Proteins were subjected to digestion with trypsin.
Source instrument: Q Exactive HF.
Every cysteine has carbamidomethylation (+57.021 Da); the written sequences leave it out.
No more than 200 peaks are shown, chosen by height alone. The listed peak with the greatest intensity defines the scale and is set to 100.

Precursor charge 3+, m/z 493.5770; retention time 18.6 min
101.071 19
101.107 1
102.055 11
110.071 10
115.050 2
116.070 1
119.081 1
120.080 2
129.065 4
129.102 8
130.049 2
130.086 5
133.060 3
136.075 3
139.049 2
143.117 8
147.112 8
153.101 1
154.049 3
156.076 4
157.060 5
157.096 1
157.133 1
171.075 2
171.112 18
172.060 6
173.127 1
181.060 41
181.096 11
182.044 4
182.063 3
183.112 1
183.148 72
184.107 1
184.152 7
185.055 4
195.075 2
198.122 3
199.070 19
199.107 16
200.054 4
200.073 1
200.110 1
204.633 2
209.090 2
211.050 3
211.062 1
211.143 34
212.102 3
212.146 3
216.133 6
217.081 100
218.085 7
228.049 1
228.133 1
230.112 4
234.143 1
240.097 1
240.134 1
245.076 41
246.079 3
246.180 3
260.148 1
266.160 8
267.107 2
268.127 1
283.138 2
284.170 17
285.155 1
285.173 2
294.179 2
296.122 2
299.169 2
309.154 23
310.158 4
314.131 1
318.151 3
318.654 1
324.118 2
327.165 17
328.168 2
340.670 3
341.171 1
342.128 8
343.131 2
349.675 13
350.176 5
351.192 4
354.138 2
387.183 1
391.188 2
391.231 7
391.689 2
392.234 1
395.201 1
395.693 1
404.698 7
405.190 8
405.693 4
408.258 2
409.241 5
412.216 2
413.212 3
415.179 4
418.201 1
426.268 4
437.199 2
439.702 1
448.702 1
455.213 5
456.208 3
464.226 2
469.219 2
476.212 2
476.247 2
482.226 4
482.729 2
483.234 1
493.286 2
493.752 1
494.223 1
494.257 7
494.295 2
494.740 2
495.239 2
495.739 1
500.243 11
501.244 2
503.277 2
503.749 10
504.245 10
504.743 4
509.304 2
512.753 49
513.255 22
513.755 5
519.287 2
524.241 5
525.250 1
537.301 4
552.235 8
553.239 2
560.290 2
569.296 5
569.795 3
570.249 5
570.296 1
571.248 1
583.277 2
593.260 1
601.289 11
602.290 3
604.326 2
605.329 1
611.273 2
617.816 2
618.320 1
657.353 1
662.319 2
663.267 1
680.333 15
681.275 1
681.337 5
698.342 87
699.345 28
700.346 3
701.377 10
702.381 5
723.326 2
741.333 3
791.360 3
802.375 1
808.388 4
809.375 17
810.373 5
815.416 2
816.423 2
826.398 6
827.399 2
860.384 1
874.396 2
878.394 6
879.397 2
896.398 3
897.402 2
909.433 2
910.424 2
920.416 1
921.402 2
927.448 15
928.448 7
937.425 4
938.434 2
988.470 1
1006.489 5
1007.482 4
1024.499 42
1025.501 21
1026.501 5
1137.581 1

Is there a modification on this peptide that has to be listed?
No reportable modification.

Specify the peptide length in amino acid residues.
Length: 13 residues.

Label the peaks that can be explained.
147.112 y1+ | 284.170 y2+ | 413.212 y3+ | 500.243 y4+ | 601.289 y5+ | 698.342 y6+ | 349.675 y6++ | 826.398 y7+ | 927.448 y8+ | 464.226 y8++ | 1024.499 y9+ | 512.753 y9++ | 1137.581 y10+ | 569.296 y10++ | 617.816 y11++ | 412.216 y11+++ | 245.076 b2+ | 342.128 b3+ | 455.213 b4+ | 129.102 y1-H2O+ | 130.086 y1-NH3+ | 266.160 y2-H2O+ | 395.201 y3-H2O+ | 583.277 y5-H2O+ | 680.333 y6-H2O+ | 340.670 y6-H2O++ | 808.388 y7-H2O+ | 809.375 y7-NH3+ | 404.698 y7-H2O++ | 405.190 y7-NH3++ | 909.433 y8-H2O+ | 910.424 y8-NH3+ | 1006.489 y9-H2O+ | 503.749 y9-H2O++ | 560.290 y10-H2O++ | 324.118 b3-H2O+ | 437.199 b4-H2O+ | 217.081 a2+ | 314.131 a3+ | 171.112 internal PT-CO | 181.096 internal PT-H2O | 183.148 internal PL-CO | 199.107 internal PT | 211.143 internal PL | 212.102 internal TQ-H2O | 230.112 internal TQ | 267.107 internal EH | 309.154 internal PTQ-H2O | 327.165 internal PTQ | 354.138 internal SEH | 409.241 internal PLPT | 415.179 internal PTSE | 537.301 internal PLPTQ | 552.235 internal PTSEH | 101.071 imm. Q | 101.107 imm. K | 102.055 imm. E | 110.071 imm. H | 184.152 internal PL-CO isotope | 200.110 internal PT isotope | 212.146 internal PL isotope | 218.085 a2+ isotope | 246.079 b2+ isotope | 285.173 y2+ isotope | 310.158 internal PTQ-H2O isotope | 328.168 internal PTQ isotope | 341.171 y6-H2O++ isotope | 343.131 b3+ isotope | 350.176 y6++ isotope | 405.693 y7-NH3++ isotope | 501.244 y4+ isotope | 513.255 y9++ isotope | 513.755 y9++ 2nd isotope | 553.239 internal PTSEH isotope | 569.795 y10++ isotope | 570.296 y10++ 2nd isotope | 602.290 y5+ isotope | 618.320 y11++ isotope | 681.337 y6-H2O+ isotope | 699.345 y6+ isotope | 700.346 y6+ 2nd isotope | 810.373 y7-NH3+ isotope | 827.399 y7+ isotope | 928.448 y8+ isotope | 1025.501 y9+ isotope | 1026.501 y9+ 2nd isotope

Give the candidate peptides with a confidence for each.
1. DEPLPTQPTSEHK, probability 99%